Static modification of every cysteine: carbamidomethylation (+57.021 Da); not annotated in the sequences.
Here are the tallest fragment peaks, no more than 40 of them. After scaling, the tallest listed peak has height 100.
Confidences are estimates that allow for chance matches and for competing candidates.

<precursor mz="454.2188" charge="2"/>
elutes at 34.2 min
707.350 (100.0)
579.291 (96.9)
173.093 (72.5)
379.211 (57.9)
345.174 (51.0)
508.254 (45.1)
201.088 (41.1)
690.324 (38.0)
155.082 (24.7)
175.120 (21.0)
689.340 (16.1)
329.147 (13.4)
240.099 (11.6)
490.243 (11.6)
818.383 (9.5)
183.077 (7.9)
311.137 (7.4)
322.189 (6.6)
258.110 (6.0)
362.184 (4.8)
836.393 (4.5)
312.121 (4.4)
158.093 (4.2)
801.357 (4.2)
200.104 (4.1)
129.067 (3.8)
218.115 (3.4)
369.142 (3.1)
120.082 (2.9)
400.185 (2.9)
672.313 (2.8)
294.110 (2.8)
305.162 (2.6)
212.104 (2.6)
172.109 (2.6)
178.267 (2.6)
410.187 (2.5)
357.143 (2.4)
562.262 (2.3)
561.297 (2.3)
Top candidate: AEQAEGFR [almost certain, 99%]
Molecular formula: C38H58N12O14 | Calculated mass: 906.4195 Da | Precursor mass error: +3.9 ppm | Species: Rhizobium etli | Neutral mass: 906.423 Da
Peak annotations:
175.120  y1
322.189  y2
379.211  y3
508.254  y4
579.291  y5
707.350  y6
836.393  y7
201.088  b2
329.147  b3
400.185  b4
158.093  y1-17
305.162  y2-17
362.184  y3-17
490.243  y4-18
562.262  y5-17
689.340  y6-18
690.324  y6-17
345.174  y6-18^2
818.383  y7-18
410.187  y7-17^2
183.077  b2-18
311.137  b3-18
312.121  b3-17
173.093  a2
172.109  internal-QA-28
200.104  internal-QA
240.099  internal-EQ-18
258.110  internal-EQ
120.082  imm F

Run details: The origin of the sample is Rhizobium etli CFN 42. Proteins were cut into peptides with trypsin. Spectra from LTQ, fragmentation method HCD.